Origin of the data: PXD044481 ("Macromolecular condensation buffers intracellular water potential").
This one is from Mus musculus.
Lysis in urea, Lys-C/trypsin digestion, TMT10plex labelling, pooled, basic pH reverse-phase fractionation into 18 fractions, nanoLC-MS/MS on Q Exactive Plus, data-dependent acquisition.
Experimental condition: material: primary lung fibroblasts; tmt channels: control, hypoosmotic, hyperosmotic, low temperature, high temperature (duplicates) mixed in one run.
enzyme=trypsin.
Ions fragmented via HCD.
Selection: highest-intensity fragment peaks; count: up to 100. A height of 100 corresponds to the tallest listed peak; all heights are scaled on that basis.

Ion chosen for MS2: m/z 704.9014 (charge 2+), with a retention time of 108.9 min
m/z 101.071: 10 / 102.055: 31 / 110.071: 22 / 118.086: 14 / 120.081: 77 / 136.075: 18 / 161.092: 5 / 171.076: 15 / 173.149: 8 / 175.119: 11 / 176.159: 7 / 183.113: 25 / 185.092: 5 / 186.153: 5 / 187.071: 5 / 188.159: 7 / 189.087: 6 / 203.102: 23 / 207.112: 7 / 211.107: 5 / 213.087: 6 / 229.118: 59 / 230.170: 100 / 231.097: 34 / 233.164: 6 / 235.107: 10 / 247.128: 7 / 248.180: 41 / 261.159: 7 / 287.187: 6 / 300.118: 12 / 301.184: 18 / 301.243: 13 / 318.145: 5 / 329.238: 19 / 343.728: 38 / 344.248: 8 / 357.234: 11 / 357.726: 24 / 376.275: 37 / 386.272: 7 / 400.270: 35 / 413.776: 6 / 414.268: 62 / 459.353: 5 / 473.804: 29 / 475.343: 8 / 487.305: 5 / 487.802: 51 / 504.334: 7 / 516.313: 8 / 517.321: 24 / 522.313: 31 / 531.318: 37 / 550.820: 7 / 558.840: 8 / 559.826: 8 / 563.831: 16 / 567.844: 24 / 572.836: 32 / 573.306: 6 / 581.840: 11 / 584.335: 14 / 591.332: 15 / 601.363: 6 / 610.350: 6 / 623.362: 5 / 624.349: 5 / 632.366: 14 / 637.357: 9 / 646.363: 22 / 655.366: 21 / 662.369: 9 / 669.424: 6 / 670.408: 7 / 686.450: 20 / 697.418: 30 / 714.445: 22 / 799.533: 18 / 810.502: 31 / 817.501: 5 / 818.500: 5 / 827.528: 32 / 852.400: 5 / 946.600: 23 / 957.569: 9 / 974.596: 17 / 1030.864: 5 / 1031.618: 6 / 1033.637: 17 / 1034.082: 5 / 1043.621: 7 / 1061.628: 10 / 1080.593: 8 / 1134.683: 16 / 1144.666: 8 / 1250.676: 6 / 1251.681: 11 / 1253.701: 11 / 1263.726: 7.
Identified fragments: y1 +V (118.09), y2 +E (247.13), b1 +[TMT6plex]-R (386.27), b3 +QS (601.36), b4 +I (714.45), b5 +L (827.53), b5 2+ (414.27), b6 +F (974.60), b6 2+ (487.80), b7 +S (1061.63), b7 2+ (531.32), b8 2+ +T (581.84), b9 2+ +E (646.36), y2-H2O (229.12), b3-NH3 (584.34), b4-NH3 (697.42), b5-NH3 (810.50), b6-NH3 (957.57), b7-H2O (1043.62), b7-H2O 2+ (522.31), b8-H2O (1144.67), b8-H2O 2+ (572.84), b9-H2O 2+ (637.36), a4 (686.45), a5 (799.53), a6 (946.60), a7 (1033.64), imm(Q) (101.07), imm(E) (102.06), imm(F) (120.08), cleaved tag (230.17)
Likeliest peptide: [TMT6plex]-RQSILFSTEV, almost certain, 99%
Calculated mass: 1407.7925 Da
Error: -3.0 ppm
Matched intensity: 49%
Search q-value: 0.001
From protein: Breakpoint cluster region protein (Bcr, Q6PAJ1)
Species: Mus musculus
Precursor neutral mass: 1407.788 Da
Stretches of unproven order: Q2-S3